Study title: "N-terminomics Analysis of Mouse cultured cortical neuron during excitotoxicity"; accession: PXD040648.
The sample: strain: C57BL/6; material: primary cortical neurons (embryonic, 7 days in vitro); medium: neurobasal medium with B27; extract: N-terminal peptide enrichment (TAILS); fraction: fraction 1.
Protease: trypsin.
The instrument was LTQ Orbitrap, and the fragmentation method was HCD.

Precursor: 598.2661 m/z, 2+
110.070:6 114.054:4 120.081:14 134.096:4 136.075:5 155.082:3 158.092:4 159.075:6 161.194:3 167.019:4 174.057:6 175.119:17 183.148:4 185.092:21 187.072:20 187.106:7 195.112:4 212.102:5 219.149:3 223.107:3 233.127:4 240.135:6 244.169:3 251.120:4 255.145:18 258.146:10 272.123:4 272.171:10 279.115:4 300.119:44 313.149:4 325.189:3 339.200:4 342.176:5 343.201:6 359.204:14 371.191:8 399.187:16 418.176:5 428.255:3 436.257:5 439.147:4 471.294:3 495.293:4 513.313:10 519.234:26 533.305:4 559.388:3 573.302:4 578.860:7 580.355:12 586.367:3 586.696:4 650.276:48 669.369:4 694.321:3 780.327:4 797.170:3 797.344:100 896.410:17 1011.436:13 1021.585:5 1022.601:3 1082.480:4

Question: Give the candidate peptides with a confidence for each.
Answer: [Acetyl]-AADVFMC[Carbamidomethyl]SPR, probability 0.99

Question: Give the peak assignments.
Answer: 114.054 = b1 | 120.081 = imm. F | 158.092 = y1-NH3 | 159.075 = AD-CO internal | 175.119 = y1 | 185.092 = b2 | 187.072 = AD internal | 251.120 = FM-CO internal | 255.145 = y2-NH3 | 272.123 = a3 | 272.171 = y2 | 279.115 = FM internal | 300.119 = b3 | 342.176 = y3-NH3 | 359.204 = y3 | 371.191 = a4 | 399.187 = b4 | 439.147 = FMC[Carbamidomethyl] internal | 519.234 = y4 | 650.276 = y5 | 797.344 = y6 | 896.410 = y7 | 1011.436 = y8 | 1082.480 = y9

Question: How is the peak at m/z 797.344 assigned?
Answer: The peak at m/z 797.344 is y6: the last 6 residues (FMCSPR), charge 1+.

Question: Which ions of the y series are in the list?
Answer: y1, y2, y3, y4, y5, y6, y7, y8 and y9.